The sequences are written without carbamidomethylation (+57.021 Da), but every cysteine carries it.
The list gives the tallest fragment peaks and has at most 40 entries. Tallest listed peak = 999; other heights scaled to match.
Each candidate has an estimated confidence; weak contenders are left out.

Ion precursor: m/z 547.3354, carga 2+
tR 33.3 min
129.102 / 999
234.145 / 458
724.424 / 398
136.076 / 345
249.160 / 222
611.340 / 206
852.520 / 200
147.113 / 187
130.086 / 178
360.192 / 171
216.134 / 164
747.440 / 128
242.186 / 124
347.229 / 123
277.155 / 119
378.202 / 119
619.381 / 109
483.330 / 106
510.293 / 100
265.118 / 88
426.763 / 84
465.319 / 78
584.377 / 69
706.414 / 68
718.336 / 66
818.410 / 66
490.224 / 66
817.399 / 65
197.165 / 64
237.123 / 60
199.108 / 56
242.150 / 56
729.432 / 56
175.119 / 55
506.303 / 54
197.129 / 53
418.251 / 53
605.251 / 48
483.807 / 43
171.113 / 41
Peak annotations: 147.113: y1 +K, 234.145: y2 +S, 347.229: y3 +I, 510.293: y4 +Y, 611.340: y5 +T, 724.424: y6 +L, 852.520: y7 +K, 426.763: y7^2+, 242.150: b3 +GAI, 483.330: b5 +KL, 584.377: b6 +T, 747.440: b7 +Y, 129.102: y1-H2O, 130.086: y1-NH3, 216.134: y2-H2O, 706.414: y6-H2O, 418.251: y7-NH3^2+, 465.319: b5-H2O, 729.432: b7-H2O, 237.123: int TY-CO, 242.186: int IK, 249.160: int YI-CO, 265.118: int TY, 277.155: int YI, 360.192: int LTY-H2O, 378.202: int LTY, 136.076: imm(Y)
Candidates: {"GAIKLTYISK": "confident, 99%"}
PTMs: none | Formula: C51H88N12O14 | Calculated mass: 1092.6543 Da | Error: +1.8 ppm | Bonds covered: 7 of 9 | Species: Homo sapiens

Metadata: Species sampled: Homo sapiens. Acquired with HCD fragmentation.